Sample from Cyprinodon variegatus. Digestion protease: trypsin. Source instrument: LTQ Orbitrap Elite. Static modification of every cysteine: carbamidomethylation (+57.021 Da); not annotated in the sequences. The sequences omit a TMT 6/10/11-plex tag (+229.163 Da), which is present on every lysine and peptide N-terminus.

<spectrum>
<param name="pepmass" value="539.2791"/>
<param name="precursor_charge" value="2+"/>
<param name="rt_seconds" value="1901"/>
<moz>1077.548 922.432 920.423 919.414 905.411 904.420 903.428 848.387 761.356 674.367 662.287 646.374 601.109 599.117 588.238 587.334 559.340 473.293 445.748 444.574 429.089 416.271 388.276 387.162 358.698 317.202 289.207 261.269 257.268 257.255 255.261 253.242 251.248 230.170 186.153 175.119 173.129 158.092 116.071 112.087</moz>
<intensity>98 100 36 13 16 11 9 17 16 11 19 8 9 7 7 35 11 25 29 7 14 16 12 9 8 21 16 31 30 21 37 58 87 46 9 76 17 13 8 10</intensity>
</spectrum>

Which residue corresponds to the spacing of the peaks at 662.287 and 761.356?
Observed difference: 99.069. Matching residue: valine (V). Residue mass: 99.068.

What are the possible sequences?
SVGNSNDR
How sure: almost certain
Next best: nothing close

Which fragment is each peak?
mz,ion
112.087,Imm-R-NH3
158.092,y_1-NH3
175.119,y_1
230.170,intact tag
289.207,a_1
317.202,b_1
387.162,y_3-NH3
388.276,a_2
416.271,b_2
473.293,b_3
559.340,a_4
587.334,b_4
588.238,y_5-NH3
646.374,a_5
662.287,y_6
674.367,b_5
761.356,y_7
1077.548,parent

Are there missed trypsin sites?
It has none.

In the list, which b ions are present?
b1, b2, b3, b4 and b5.

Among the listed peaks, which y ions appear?
y1, y6 and y7.